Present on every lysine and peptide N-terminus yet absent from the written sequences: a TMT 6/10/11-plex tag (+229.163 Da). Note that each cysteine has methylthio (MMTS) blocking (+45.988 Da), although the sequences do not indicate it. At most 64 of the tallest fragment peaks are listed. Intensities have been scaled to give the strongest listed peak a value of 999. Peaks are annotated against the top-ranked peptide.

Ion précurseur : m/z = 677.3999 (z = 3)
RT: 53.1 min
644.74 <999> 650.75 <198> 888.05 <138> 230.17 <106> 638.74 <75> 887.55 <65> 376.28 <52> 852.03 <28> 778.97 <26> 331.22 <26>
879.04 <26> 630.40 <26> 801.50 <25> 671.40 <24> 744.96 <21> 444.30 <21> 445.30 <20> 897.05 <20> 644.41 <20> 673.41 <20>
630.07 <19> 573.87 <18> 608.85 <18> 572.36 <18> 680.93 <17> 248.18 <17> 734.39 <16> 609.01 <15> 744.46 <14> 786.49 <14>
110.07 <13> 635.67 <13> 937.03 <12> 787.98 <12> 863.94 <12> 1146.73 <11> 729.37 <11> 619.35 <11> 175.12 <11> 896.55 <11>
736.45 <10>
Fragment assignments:
whole tag 230.17
b1 331.22
y1 376.28
b2 444.30
y2-H3PO4 445.30
b3 572.36
y7-H3PO4²⁺ 573.87
y8-H3PO4²⁺ 630.40
p-H3PO4³⁺ 644.74
p-H2O³⁺ 671.40
b4 673.41
y9-H3PO4²⁺ 680.93
b10²⁺ 744.46
y10-H3PO4²⁺ 744.96
b11-H3PO4²⁺ 778.97
b5 786.49
y11-H3PO4²⁺ 801.50
y7-H3PO4 1146.73
Match: TIQTLGSLSKS[Phospho]K (0.80); or TIQTLGSLS[Phospho]KSK (0.10); or TIQTLGS[Phospho]LSKSK (0.05)
Localization is not certain.
Taxon: Mus musculus
Observed mass: 2029.178 Da

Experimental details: The specimen is from Mus musculus. The study asks how the natural compound Corylin delays aging in mice, using proteome, phosphoproteome and lysine acetylome profiling of quadriceps, kidney and liver from male and female mice. Young, aged, and aged Corylin-treated mice are compared, with samples multiplexed by TMT 10-plex labeling alongside a pooled reference channel. These runs are the phosphoproteome part. Recorded for this sample: strain: C57BL/6J; material: quadriceps muscle; extract: TiO2 phosphopeptide enrichment (acetyl-lysine flow-through); sex: male; mixed groups: young, aged, aged + Corylin, pooled reference. The protease used was trypsin. Tandem mass spectra were obtained on Orbitrap Fusion Lumos.